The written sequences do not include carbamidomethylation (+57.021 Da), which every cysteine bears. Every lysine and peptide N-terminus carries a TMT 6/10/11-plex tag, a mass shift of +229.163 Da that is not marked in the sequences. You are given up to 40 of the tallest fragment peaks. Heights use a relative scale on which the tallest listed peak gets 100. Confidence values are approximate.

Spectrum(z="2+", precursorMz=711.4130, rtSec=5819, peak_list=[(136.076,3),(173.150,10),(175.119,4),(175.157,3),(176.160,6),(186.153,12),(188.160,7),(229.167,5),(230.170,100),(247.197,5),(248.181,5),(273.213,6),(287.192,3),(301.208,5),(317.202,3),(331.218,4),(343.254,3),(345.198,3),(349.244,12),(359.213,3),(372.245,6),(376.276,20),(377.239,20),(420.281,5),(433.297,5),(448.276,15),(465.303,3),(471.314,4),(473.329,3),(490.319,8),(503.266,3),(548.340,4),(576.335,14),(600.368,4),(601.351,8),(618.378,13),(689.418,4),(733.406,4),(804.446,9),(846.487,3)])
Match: FAQLDQGGK, confident
Intensity explained: 70%
Ion assignments:
376.28 y1
433.30 y2
490.32 y3
618.38 y4
733.41 y5
846.49 y6
377.24 b1
448.28 b2
576.34 b3
689.42 b4
804.45 b5
600.37 y4-H2O
601.35 y4-NH3
349.24 a1
420.28 a2
548.34 a3
230.17 intact tag

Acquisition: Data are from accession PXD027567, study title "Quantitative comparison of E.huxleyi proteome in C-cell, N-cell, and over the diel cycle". The sample was taken from Emiliania huxleyi. Digestion enzyme: trypsin. Acquisition details: instrument Q Exactive HF, fragmentation HCD.